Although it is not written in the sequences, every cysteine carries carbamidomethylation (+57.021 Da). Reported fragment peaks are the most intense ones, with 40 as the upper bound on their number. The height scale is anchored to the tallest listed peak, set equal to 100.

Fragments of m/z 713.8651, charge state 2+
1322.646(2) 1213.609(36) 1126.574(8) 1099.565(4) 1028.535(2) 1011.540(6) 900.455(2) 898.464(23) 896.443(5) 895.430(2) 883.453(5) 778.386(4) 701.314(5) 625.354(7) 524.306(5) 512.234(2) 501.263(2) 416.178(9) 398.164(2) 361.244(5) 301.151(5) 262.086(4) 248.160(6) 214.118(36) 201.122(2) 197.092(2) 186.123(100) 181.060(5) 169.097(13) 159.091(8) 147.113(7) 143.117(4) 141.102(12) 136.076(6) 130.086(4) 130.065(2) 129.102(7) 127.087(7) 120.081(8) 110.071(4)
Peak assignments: 147.11 = y1 +K; 248.16 = y2 +T; 361.24 = y3 +L; 524.31 = y4 +Y; 625.35 = y5 +T; 898.46 = y7 +WS; 1011.54 = y8 +I; 1126.57 = y9 +D; 1213.61 = y10 +S; 214.12 = b2 +NV; 301.15 = b3 +S; 416.18 = b4 +D; 129.10 = y1-H2O; 130.09 = y1-NH3; 197.09 = b2-NH3; 398.16 = b4-H2O; 512.23 = b5-NH3; 186.12 = a2; 136.08 = immonium Y; 159.09 = immonium W
Possible sequences:
1. NVSDIWSTYLTK - 99%
Theoretical neutral mass: 1425.7140 Da | Mass error: +1.2 ppm | Protein match: Pre-mRNA-splicing factor SYF1 (XAB2, Q9HCS7) | Taxon: Homo sapiens | Neutral mass: 1425.716 Da | Residues the ladder does not order: N1-V2, W6-S7

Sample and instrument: Species: Homo sapiens. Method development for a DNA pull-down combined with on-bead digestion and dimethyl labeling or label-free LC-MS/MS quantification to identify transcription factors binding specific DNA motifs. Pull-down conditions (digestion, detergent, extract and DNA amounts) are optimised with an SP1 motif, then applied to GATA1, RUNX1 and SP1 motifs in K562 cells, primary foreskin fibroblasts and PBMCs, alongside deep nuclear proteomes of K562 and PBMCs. Sample details: material: peripheral blood mononuclear cell nuclear extract; treatment: none (nuclear proteome); extract: nuclear extract, FASP digest; method: label-free, SAX fractionation; fraction: SAX pH 6. Peptides were fragmented with HCD.